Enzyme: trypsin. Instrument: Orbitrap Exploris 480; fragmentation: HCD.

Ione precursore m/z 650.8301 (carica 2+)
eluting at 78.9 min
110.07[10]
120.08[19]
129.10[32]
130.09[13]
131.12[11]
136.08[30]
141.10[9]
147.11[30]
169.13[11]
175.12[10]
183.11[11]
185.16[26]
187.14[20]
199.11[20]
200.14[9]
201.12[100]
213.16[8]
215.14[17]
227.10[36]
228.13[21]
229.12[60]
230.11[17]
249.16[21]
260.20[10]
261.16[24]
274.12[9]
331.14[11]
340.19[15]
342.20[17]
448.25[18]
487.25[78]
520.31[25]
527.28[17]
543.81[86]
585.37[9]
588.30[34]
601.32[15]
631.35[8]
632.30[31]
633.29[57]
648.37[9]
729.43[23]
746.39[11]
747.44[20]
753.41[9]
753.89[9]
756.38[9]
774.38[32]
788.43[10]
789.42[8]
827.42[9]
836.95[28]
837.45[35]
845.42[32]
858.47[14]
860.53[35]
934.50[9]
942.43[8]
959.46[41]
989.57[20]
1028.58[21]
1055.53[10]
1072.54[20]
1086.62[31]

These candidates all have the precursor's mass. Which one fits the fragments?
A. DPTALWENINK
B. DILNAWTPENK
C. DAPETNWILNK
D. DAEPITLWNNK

B (DILNAWTPENK). The b and y ion matches total 2 for A, 11 for B, 2 for C and 2 for D.

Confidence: 0.99
Fragment assignments: [(147.11, "y1"), (261.16, "y2"), (487.25, "y4"), (588.30, "y5"), (774.38, "y6"), (845.42, "y7"), (959.46, "y8"), (1072.54, "y9"), (229.12, "b2"), (342.20, "b3"), (527.28, "b5"), (129.10, "y1-H2O"), (130.09, "y1-NH3"), (942.43, "y8-NH3"), (201.12, "a2")]
Likely also present: LTPELVQPYLK (2+, m/z 650.88): b2 215.14, y2 260.20, y4 520.31, y5 648.37, y6 747.44, y7 860.53, y8 989.57, y9 1086.62